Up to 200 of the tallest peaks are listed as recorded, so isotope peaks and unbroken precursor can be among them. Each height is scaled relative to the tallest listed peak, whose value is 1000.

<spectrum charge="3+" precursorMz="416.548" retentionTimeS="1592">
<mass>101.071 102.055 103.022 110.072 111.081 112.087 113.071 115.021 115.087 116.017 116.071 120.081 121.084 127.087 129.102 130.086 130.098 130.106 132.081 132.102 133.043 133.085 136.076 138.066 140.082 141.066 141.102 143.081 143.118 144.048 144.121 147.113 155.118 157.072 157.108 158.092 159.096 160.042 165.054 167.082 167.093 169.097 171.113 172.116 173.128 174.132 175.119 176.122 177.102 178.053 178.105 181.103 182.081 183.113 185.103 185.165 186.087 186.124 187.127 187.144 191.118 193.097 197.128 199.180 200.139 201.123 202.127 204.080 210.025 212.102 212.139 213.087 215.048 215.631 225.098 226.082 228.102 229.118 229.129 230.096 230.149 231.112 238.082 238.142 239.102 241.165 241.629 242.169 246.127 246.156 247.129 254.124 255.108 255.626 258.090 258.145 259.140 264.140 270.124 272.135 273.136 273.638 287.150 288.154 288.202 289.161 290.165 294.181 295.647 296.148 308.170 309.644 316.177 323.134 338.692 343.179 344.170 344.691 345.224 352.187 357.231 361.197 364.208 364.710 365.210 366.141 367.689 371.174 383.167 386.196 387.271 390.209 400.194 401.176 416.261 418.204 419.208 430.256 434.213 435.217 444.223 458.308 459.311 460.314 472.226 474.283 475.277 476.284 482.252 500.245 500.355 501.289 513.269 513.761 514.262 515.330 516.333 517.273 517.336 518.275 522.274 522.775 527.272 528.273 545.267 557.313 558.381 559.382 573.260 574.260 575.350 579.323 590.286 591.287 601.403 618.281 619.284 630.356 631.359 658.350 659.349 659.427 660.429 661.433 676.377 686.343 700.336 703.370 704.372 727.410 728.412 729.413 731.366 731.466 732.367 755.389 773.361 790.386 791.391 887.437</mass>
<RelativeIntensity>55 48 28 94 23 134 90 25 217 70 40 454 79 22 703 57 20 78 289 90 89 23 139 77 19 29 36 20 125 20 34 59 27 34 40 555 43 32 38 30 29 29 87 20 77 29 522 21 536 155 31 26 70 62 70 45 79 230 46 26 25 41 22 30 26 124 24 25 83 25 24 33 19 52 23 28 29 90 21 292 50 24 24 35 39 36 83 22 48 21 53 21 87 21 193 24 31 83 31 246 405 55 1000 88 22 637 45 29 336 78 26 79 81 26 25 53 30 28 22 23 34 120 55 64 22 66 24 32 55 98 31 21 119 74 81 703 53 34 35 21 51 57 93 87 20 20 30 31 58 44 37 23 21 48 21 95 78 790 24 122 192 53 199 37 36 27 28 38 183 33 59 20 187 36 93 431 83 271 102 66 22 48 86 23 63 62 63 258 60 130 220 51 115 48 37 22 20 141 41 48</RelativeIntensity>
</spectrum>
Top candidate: (+57.02)-FRPC(+57.02)IVENR
Est. probability: 90%
PTMs: carbamidomethylation on the N-terminus and carbamidomethylation on C4 | Molecular formula: C53H86N18O15S | Share of listed intensity explained: 47% | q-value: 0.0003 | Order not fixed by the main ion series: none
Identified fragments: 102.055 (immonium E) | 112.087 (immonium R-NH3) | 120.081 (immonium F) | 121.084 (immonium F isotope) | 133.043 (immonium C(cam)) | 157.108 (y1-H2O+) | 158.092 (y1-NH3+) | 159.096 (y1-NH3+ isotope) | 175.119 (y1+) | 176.122 (y1+ isotope) | 177.102 (a1+) | 178.105 (a1+ isotope) | 181.103 (b2++) | 201.123 (VE-CO internal) | 202.127 (VE-CO internal isotope) | 229.118 (VE internal) | 230.096 (PC(+57.02)-CO internal) | 258.090 (PC(+57.02) internal) | 259.140 (y4++) | 272.135 (y2-NH3+) | 289.161 (y2+) | 290.165 (y2+ isotope) | 309.644 (b4++) | 344.170 (b2-NH3+) | 361.197 (b2+) | 371.174 (PC(+57.02)I internal) | 400.194 (y3-H2O+) | 401.176 (y3-NH3+) | 418.204 (y3+) | 419.208 (y3+ isotope) | 430.256 (a3+) | 444.223 (y7++) | 500.245 (y4-NH3+) | 513.269 (y8-H2O++) | 513.761 (y8-NH3++) | 514.262 (y8-NH3++ isotope) | 517.273 (y4+) | 518.275 (y4+ isotope) | 522.274 (y8++) | 522.775 (y8++ isotope) | 527.272 (RPC(+57.02)I internal) | 528.273 (RPC(+57.02)I internal isotope) | 590.286 (a4+) | 591.287 (a4+ isotope) | 618.281 (b4+) | 619.284 (b4+ isotope) | 630.356 (y5+) | 631.359 (y5+ isotope) | 703.370 (a5+) | 704.372 (a5+ isotope) | 731.366 (b5+) | 732.367 (b5+ isotope) | 773.361 (y6-NH3+) | 790.386 (y6+) | 791.391 (y6+ isotope) | 887.437 (y7+)

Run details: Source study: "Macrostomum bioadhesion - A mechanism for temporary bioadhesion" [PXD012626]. Sample from Macrostomum lignano. Conditions of this sample: strain: DV1; material: adhesive footprints. Enzyme: trypsin. Mass spectrometer: Q Exactive. Fragmentation method: HCD.